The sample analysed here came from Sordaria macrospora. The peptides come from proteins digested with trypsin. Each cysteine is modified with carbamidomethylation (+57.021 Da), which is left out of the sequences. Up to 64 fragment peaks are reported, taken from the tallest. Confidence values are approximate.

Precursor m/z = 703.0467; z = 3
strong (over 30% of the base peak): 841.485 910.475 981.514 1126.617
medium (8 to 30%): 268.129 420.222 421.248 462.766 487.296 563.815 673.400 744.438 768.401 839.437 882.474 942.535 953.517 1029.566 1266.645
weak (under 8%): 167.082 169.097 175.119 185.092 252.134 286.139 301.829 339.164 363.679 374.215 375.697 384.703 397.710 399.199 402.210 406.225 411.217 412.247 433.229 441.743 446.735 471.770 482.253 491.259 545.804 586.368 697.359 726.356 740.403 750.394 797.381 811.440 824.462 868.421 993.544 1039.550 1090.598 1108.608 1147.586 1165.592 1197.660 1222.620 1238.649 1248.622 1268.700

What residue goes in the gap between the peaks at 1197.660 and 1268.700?
With a residue mass of 71.037, alanine (A) matches the gap of 71.040.

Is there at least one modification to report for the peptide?
Modifications to report: none.

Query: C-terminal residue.
Residue: arginine (R).

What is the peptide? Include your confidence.
LREGPGSAAAAPSTPASVIAQR
Confidence in the match: 99%
Close rivals: none

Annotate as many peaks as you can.
y1 (175.119) | y3 (374.215) | y4 (487.296) | y5 (586.368) | y6 (673.400) | y7 (744.438) | y8 (841.485) | y8^2 (421.248) | y9 (942.535) | y9^2 (471.770) | y10 (1029.566) | y11 (1126.617) | y11^2 (563.815) | y12 (1197.660) | y13 (1268.700) | b7 (697.359) | b8 (768.401) | b8^2 (384.703) | b9 (839.437) | b9^2 (420.222) | b10 (910.475) | b11 (981.514) | b11^2 (491.259) | b13 (1165.592) | b14 (1266.645) | y8-17 (824.462) | y8-18^2 (412.247) | y9-18^2 (462.766) | y11-18 (1108.608) | y16-18^2 (740.403) | b8-18 (750.394) | b8-18^2 (375.697) | b9-18^2 (411.217) | b10-18^2 (446.735) | b11-18^2 (482.253) | b13-18 (1147.586) | b14-18 (1248.622) | a9 (811.440) | a10 (882.474) | a11 (953.517) | a14 (1238.649) | int(PS-18) (167.082) | int(AP) (169.097) | int(PS) (185.092) | int(PST-18) (268.129) | int(PST) (286.139)